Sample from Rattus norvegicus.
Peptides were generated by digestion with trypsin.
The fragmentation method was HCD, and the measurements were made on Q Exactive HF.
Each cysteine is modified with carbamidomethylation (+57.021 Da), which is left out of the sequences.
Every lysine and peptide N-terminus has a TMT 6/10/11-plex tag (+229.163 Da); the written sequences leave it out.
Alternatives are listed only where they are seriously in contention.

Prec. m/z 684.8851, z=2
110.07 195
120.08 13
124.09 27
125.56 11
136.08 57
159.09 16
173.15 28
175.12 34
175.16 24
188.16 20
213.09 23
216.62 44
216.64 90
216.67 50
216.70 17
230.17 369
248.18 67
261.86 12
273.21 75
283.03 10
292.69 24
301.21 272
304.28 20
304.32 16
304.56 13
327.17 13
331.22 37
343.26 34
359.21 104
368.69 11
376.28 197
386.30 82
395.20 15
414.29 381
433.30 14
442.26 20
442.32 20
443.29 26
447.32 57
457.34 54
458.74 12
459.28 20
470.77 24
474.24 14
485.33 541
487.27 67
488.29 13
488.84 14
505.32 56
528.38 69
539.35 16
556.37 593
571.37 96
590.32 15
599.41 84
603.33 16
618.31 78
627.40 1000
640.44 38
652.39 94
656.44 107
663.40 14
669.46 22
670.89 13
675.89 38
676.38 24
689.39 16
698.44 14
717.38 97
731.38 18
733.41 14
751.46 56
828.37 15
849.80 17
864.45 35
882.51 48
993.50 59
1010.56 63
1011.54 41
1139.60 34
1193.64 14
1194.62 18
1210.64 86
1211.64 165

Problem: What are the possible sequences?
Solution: EQMVFEK
Confidence: 0.99

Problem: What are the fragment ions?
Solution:
230.17	tag ion
376.28	y1
359.21	b1
717.38	b4
652.39	y3
618.31	b3
487.27	b2
1010.56	y6
993.50	b6
505.32	y2
751.46	y4
882.51	y5
675.89	parent-H2O 2+
331.22	a1
864.45	b5
676.38	parent-NH3 2+
459.28	a2
689.39	a4
590.32	a3
120.08	imm F
488.29	y2-NH3

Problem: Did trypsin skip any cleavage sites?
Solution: Missed cleavages: none.

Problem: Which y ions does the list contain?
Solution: y1, y2, y3, y4, y5 and y6.

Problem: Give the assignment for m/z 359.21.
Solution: m/z 359.21, ion b1, the first residue (E), charge 1+.